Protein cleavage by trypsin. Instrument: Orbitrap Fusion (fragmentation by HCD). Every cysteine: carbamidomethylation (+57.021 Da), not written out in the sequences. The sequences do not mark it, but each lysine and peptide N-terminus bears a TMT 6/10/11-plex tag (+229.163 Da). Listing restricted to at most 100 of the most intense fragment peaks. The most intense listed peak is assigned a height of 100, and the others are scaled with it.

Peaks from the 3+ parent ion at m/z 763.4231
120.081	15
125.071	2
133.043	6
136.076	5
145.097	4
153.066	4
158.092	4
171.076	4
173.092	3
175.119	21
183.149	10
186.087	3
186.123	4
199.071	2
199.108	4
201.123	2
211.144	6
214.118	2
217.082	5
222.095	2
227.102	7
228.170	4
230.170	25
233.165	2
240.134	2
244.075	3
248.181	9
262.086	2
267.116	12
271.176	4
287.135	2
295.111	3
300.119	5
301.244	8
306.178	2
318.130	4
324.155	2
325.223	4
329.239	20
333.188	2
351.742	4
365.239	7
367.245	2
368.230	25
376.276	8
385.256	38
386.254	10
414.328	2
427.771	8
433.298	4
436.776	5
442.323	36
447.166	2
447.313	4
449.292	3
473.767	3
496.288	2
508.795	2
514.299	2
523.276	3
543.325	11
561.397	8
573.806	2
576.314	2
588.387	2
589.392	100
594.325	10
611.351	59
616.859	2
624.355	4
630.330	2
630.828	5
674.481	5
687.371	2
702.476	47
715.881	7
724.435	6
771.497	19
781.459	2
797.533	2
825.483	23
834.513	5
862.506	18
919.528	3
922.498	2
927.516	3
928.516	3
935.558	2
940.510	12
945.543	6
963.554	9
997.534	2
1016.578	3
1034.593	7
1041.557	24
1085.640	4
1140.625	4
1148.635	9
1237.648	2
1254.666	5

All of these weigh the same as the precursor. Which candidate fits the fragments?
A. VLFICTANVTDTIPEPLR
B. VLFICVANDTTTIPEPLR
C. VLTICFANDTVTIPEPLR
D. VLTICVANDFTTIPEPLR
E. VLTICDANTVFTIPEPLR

VLFICTANVTDTIPEPLR (A). The counts of b and y ions that match are 19 for A, 12 for B, 14 for C, 9 for D and 9 for E.

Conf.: confident
Peak identities: 120.08 (immonium F), 133.04 (immonium C(cam)), 145.10 (TA-CO internal), 158.09 (y1-NH3), 173.09 (TA internal), 175.12 (y1), 183.15 (IP-CO internal), 186.09 (AN internal), 186.12 (NV-CO internal), 199.07 (TD-H2O internal), 199.11 (PE-CO internal), 201.12 (VT internal), 211.14 (IP internal), 214.12 (NV internal), 217.08 (TD internal), 227.10 (PE internal), 230.17 (whole tag), 244.08 (CT-H2O internal), 262.09 (CT internal), 271.18 (y2-NH3), 287.14 (TAN internal), 300.12 (TDT-H2O internal), 301.24 (a1), 306.18 (y5++), 318.13 (TDT internal), 324.16 (PEP internal), 329.24 (b1), 367.25 (y3-H2O), 368.23 (y3-NH3), 385.26 (y3), 414.33 (a2), 442.32 (b2), 447.17 (CTAN internal), 496.29 (y4-H2O), 514.30 (y4), 561.40 (a3), 589.39 (b3), 594.33 (y5-NH3), 611.35 (y5), 674.48 (a4), 702.48 (b4), 724.44 (y6), 825.48 (y7), 834.51 (a5), 862.51 (b5), 922.50 (y8-H2O), 935.56 (a6), 940.51 (y8), 945.54 (b6-H2O), 963.55 (b6), 1016.58 (b7-H2O), 1034.59 (b7), 1041.56 (y9), 1140.63 (y10), 1148.64 (b8), 1237.65 (y11-NH3), 1254.67 (y11)